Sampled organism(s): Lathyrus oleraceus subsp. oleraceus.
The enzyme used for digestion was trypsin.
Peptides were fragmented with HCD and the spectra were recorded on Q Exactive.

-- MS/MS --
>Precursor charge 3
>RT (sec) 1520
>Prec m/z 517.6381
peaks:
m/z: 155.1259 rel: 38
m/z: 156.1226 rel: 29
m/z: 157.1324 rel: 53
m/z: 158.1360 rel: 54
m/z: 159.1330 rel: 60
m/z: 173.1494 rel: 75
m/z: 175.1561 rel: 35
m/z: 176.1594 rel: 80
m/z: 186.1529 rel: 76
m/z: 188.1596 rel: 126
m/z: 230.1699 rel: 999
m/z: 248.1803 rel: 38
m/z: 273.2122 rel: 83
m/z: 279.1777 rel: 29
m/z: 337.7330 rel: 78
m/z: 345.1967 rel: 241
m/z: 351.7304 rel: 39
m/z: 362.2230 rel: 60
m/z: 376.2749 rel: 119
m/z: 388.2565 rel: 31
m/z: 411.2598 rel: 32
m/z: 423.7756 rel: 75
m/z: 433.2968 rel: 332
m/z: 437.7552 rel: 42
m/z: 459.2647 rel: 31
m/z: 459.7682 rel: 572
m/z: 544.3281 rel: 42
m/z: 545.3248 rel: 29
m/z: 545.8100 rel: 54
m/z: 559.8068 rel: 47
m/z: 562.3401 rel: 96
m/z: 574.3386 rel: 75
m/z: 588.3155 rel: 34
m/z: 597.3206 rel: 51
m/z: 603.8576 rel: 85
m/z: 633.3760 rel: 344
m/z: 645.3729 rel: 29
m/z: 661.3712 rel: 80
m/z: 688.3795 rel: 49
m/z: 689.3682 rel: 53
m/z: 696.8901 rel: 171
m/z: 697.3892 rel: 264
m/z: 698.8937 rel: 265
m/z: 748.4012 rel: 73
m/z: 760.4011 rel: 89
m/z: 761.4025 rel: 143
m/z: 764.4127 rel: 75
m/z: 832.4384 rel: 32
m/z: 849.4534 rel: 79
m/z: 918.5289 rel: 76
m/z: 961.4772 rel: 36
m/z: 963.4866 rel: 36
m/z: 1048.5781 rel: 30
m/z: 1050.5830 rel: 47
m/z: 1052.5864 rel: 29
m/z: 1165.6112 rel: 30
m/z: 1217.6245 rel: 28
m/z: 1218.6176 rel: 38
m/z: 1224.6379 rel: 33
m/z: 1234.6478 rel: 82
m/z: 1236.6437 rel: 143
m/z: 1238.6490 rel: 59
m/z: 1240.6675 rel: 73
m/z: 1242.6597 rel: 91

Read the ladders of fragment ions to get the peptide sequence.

Charge 3+ and m/z 517.6381 put the neutral mass of the precursor at 1549.892 Da.

From the C-terminus, the y series, with water plus one proton (19.018) as its origin:
y1 376.2749: +357.2571 = K(+229.16)
y2 433.2968: +57.0219 = G
y3 562.3401: +129.0433 = E
y4 633.3760: +71.0359 = A
y5 748.4012: +115.0252 = D
y6 849.4534: +101.0522 = T
Between the last y ion and the whole peptide (MH+): 701.45 = maybe D + K(+229.16), after taking off the terminal +229.16; order not shown

We read the b series from the N-terminus, starting from a proton (1.007):
b1 345.1967: +344.1894 = D with the terminal +229.16
b 918.5289: +573.3322 = a gap that this step does not resolve

The complement of y 849.4534 lies 357.26 from b 345.1967: K(+229.16)

The spectrum is assigned to (tmt)-DK(tmt)TDAEGK(tmt), calculated mass 1549.892 Da.

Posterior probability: 99%
Identified fragments: intact tag = 230.1699; b4++ = 459.7682; y4 = 633.3760; y2 = 433.2968; b1 = 345.1967; y1 = 376.2749; y3 = 562.3401; y7++ = 603.8576; y6 = 849.4534; b4 = 918.5289; K(tmt)TD internal = 574.3386; y5 = 748.4012; b6++ = 559.8068; y3-H2O = 544.3281; b2++ = 351.7304; b7++ = 588.3155; K(tmt)TDA internal = 645.3729